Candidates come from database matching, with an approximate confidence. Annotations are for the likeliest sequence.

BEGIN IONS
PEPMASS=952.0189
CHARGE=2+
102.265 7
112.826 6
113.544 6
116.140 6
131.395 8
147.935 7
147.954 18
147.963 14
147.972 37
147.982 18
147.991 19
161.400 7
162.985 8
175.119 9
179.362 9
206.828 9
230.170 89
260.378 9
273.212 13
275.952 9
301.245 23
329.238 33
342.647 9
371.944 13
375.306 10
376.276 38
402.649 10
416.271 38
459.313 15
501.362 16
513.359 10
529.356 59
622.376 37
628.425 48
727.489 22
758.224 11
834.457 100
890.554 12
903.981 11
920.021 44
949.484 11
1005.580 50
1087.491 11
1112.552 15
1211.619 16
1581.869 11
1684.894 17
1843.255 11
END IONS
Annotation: 376.276: y1; 329.238: b1; 416.271: b2; 529.356: b3; 628.425: b4; 727.489: b5; 890.554: b6; 1005.580: b7; 459.313: y2-64; 622.376: y3-64; 834.457: y5-64; 949.484: y6-64; 1112.552: y7-64; 1211.619: y8-64; 301.245: a1; 501.362: a3; 920.021: prec-64^2; 230.170: cleaved tag
Sequences that fit:
1) (+229.16)-VSLVVYDPDYM(+15.99)K(+229.16): 0.99
Calculated monoisotopic mass: 1902.0214 Da
Precursor error: +1.0 ppm
Matched intensity: 66%
Bonds covered: 8 of 11
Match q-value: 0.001
Observed mass: 1902.023 Da

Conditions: The sample was sourced from Canis lupus familiaris. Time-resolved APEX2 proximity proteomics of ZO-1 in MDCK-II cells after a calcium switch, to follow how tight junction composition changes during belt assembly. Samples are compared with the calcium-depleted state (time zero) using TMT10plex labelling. APEX2 biotin-phenol labelling, SP3 digestion with trypsin, TMT10plex labelling, high-pH fractionation into 6 fractions, nanoLC on Orbitrap Fusion Lumos, data-dependent acquisition. Proteolytic enzyme: trypsin. Analysis was carried out on Orbitrap Fusion Lumos.